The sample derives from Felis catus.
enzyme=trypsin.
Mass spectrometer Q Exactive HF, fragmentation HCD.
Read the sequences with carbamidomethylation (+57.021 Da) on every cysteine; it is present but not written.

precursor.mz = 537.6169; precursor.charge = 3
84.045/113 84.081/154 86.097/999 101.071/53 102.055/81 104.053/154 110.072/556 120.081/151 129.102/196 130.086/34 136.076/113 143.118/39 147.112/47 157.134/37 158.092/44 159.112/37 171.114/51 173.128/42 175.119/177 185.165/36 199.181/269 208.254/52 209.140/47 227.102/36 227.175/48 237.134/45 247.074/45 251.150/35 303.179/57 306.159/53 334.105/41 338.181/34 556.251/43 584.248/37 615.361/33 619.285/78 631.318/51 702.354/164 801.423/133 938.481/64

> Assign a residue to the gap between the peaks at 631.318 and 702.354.
Spacing 71.036 -> alanine (A), residue mass 71.037.

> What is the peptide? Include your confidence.
LIMDSLHVAAQEQR
Probability correct: 0.99
Could also be: none in contention

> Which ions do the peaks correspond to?
175.119: y1
303.179: y2
631.318: y5
702.354: y6
801.423: y7
938.481: y8
227.175: b2
158.092: y1-NH3
199.181: a2
143.118: int(VA-CO)
171.114: int(VA)
209.140: int(HV-CO)
237.134: int(HV)
247.074: int(MD)
251.150: int(LH)
334.105: int(MDS)
338.181: int(SLH)
84.045: imm. E-H2O
86.097: imm. L/I
101.071: imm. Q
102.055: imm. E
104.053: imm. M
110.072: imm. H

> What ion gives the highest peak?
Ion: imm. L/I. m/z: 86.097. Corresponds to the immonium ion of leucine or isoleucine.

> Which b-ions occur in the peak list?
b2.

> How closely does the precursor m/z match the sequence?
The calculated m/z equals 537.6155; accordingly, the error equals +2.6 ppm.

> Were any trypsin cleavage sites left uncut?
No, none.